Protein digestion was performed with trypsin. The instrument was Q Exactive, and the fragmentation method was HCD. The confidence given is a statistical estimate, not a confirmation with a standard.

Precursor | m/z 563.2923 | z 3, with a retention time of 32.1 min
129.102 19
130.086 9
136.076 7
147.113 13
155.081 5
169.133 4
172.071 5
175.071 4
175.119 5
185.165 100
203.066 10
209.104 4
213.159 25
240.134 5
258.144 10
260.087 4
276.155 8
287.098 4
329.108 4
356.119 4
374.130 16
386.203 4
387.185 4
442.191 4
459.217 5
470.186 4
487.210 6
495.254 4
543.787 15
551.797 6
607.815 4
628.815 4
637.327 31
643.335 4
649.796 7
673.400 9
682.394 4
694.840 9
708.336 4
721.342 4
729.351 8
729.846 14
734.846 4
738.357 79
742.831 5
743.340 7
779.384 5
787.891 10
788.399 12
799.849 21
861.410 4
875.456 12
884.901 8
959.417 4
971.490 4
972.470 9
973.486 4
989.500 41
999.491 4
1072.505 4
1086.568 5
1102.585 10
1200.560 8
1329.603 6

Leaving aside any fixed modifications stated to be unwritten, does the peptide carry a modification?
The answer is no.

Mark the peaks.
129.102 y1-H2O; 130.086 y1-NH3; 147.113 y1; 172.071 GN internal; 175.071 SD-CO internal; 185.165 a2; 203.066 SD internal; 213.159 b2; 258.144 y2-H2O; 260.087 SDG internal; 276.155 y2; 287.098 DGN internal; 374.130 SDGN internal; 386.203 y3-H2O; 387.185 y3-NH3; 495.254 y8^2+; 551.797 y9^2+; 628.815 y11-NH3^2+; 637.327 y11^2+; 673.400 y5; 694.840 y12^2+; 729.351 y13-H2O^2+; 729.846 y13-NH3^2+; 738.357 y13^2+; 779.384 y14-NH3^2+; 787.891 y14^2+; 788.399 y14^2+ isotope; 875.456 y7; 971.490 y8-H2O; 972.470 y8-NH3; 989.500 y8; 1102.585 y9

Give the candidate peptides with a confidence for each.
LVSDGNINSDRIQEK (prob. 99%)

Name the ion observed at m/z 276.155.
You are looking at y2 at m/z 276.155, which corresponds to the last 2 residues (EK), charge 1+.